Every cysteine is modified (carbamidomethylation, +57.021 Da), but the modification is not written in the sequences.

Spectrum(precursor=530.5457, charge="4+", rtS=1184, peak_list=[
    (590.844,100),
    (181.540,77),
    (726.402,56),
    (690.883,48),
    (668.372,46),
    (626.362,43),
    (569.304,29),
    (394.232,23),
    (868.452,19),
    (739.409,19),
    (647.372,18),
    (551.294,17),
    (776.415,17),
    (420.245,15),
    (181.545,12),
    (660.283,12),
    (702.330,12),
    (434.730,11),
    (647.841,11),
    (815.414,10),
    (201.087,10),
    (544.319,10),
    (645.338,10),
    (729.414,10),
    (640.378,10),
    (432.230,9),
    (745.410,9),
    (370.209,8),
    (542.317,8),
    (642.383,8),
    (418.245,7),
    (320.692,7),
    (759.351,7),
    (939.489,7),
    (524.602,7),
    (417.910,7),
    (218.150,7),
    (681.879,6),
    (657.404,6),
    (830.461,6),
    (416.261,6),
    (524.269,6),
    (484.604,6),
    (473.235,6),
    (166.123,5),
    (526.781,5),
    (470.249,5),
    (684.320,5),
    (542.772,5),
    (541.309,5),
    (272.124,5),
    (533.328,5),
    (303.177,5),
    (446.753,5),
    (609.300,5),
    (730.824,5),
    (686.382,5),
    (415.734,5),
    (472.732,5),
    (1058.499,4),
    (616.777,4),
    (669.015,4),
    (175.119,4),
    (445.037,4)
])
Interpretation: ERVPSVAEAPQLRPAGTAAAK (90%)
Elemental formula: C91H155N29O29 | Bond coverage: 8 of 20 | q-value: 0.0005 | Neutral mass: 2118.154 Da | Residues the ladder does not order: E1-S5, Q11-R13, P14-A19, A20-K21
Fragment assignments:
mz,ion
201.087,int. AE
218.150,y(2)
272.124,int. AEA
370.209,b(7)^2
394.232,y(12)^3
417.910,y(13)^3
418.245,y(13)^3 13C
434.730,b(8)^2
470.249,b(9)^2
484.604,y(15)^3
541.309,a(5)
542.317,y(11)^2
551.294,b(5)-H2O
569.304,b(5)
590.844,y(12)^2
626.362,y(13)^2
640.378,a(6)
668.372,b(6)
681.879,y(14)-H2O^2
686.382,y(8)
690.883,y(14)^2
726.402,y(15)^2
739.409,b(7)
868.452,b(8)
939.489,b(9)

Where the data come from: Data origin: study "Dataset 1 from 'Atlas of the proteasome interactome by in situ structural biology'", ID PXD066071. Sample: Homo sapiens. Conditions of this sample: treatment: in situ SDA crosslinking with UV; fraction: SEC fraction 8. The protease used was trypsin. The mass spectrometer was Orbitrap Eclipse.